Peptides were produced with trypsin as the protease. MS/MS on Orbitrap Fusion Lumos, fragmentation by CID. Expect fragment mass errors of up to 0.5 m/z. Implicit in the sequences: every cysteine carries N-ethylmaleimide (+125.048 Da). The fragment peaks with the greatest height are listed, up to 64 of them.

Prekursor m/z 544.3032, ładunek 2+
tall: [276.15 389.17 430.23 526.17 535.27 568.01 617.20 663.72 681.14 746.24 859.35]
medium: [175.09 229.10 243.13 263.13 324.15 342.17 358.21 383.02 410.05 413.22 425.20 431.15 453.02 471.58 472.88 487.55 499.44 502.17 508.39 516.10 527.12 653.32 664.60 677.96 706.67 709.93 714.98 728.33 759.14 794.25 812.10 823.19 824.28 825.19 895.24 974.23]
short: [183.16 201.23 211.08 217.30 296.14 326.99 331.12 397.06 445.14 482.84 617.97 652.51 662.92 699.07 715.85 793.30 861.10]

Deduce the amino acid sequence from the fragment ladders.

In neutral form, the 2+ precursor at m/z 544.3032 has a mass of 1086.592 Da.

We read the y series from the C-terminus, starting from water plus a proton (19.018):
y1 175.09: +156.07 = R
y2 276.15: +101.06 = T
y3 389.17: +113.02 = L/I
y4 502.17: +113.00 = L/I
y5 617.20: +115.03 = D
y6 746.24: +129.04 = E
y7 859.35: +113.11 = L/I
Delta mass, final y ion to intact peptide (MH+): 228.25 = a gap that this step does not resolve

Beginning at a proton (1.007), read the b ions from the N-terminus:
b? 229.10: +228.09 = a gap that this step does not resolve
b? 342.17: +113.07 = L/I
b? 699.07: +356.90 = maybe C(+125.05) + E; order not shown
b? 812.10: +113.03 = L/I
From the last b ion to the whole peptide (MH+, less water): 257.49 = maybe A + W, or E + K/Q, or R + T; order not shown

That gives (228.09 Da)LEDLLTR; these steps do not settle the rest. Any L could be I.

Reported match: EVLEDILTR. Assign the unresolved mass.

EV accounts for the 228.09 gap (calc. 228.111).
The whole peptide comes to 1086.592 Da, against 1086.592 measured.

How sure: 99%
What each peak is: 175.09 (y1), 211.08 (b2-18), 229.10 (b2), 276.15 (y2), 324.15 (b3-18), 342.17 (b3), 389.17 (y3), 430.23 (y7(2+)), 453.02 (b4-18), 502.17 (y4), 535.27 (precursor-18(2+)), 617.20 (y5), 699.07 (b6), 728.33 (y6-18), 746.24 (y6), 794.25 (b7-18), 812.10 (b7), 859.35 (y7), 895.24 (b8-18)